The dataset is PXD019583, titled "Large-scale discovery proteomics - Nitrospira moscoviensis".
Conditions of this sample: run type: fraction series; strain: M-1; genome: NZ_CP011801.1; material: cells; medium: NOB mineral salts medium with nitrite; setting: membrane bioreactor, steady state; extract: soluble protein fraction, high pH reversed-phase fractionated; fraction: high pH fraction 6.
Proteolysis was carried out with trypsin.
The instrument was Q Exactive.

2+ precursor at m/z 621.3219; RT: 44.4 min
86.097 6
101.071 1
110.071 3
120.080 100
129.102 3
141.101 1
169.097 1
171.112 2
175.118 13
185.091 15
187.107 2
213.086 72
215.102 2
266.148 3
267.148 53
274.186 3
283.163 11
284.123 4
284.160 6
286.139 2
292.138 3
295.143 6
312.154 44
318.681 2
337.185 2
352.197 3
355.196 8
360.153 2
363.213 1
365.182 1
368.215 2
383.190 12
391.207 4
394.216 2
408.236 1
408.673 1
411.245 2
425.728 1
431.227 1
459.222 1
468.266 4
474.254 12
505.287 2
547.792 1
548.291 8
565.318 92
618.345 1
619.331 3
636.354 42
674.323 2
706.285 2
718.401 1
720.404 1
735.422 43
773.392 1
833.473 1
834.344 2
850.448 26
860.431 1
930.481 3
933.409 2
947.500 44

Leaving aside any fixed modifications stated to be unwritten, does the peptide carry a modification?
The answer is no.

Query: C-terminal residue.
Residue: arginine (R).

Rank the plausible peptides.
FFPDVAPGHVR (confidence 99%)

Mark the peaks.
imm H 110.071 | imm F 120.080 | int(AP-CO) 141.101 | int(AP) 169.097 | int(VA) 171.112 | y1 175.118 | int(PD-CO) 185.091 | int(DV-CO) 187.107 | int(PD) 213.086 | int(DV) 215.102 | a2 267.148 | y2 274.186 | y5²⁺ 283.163 | int(DVA) 286.139 | int(PGH) 292.138 | b2 295.143 | int(PDV) 312.154 | y6²⁺ 318.681 | int(FPD) 360.153 | y7²⁺ 368.215 | int(PDVA) 383.190 | int(PGHV) 391.207 | y3-NH3 394.216 | y3 411.245 | y8²⁺ 425.728 | int(FPDV) 459.222 | y4 468.266 | y9²⁺ 474.254 | y10²⁺ 547.792 | y5-NH3 548.291 | y5 565.318 | y6-NH3 619.331 | y6 636.354 | y7-NH3 718.401 | y7 735.422 | y8 850.448 | y9-NH3 930.481 | y9 947.500